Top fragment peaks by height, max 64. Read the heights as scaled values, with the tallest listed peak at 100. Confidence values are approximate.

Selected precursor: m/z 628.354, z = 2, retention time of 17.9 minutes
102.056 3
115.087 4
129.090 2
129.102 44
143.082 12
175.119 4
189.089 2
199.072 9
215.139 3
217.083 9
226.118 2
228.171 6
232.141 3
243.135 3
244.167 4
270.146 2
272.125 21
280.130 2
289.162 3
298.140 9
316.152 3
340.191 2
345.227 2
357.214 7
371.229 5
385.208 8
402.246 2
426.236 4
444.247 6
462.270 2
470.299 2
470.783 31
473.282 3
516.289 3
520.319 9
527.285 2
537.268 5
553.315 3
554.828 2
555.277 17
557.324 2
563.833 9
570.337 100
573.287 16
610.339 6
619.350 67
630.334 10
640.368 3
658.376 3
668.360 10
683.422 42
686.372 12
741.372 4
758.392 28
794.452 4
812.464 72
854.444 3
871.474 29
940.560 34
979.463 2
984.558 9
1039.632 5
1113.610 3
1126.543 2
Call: ESVKEIPQLGR
Assignment confidence: 0.99
Modifications: none; Matched intensity: 71%; Bond coverage: 10 of 10; Precursor neutral mass: 1254.693 Da
Matched peaks:
a1 102.056
y1 175.119
a2 189.089
b2-H2O 199.072
internal EI-CO 215.139
b2 217.083
internal PQ 226.118
internal VK 228.171
y2 232.141
internal EI 243.135
b3-H2O 298.140
b3 316.152
y3 345.227
internal VKE 357.214
internal KEI 371.229
b4-H2O 426.236
b4 444.247
y8-NH3^2 462.270
internal VKEI 470.299
y8^2 470.783
y4 473.282
y9^2 520.319
y5-NH3 553.315
y10-H2O^2 554.828
b5-H2O 555.277
y10^2 563.833
y5 570.337
b5 573.287
precursor-H2O^2 619.350
a6 658.376
b6-H2O 668.360
y6 683.422
b6 686.372
y7-H2O 794.452
y7 812.464
y8 940.560
y9 1039.632

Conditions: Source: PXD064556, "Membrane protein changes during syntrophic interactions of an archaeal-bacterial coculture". The study's record names Nitratidesulfovibrio vulgaris str. Hildenborough and Methanococcus maripaludis S2. The sample: treatment: monoculture; material: whole cells; medium: CCMA medium, anaerobic, 37 °C; time: stationary phase. The peptides come from proteins digested with trypsin. Fragmentation was carried out by HCD, with Orbitrap Exploris 480 as the instrument.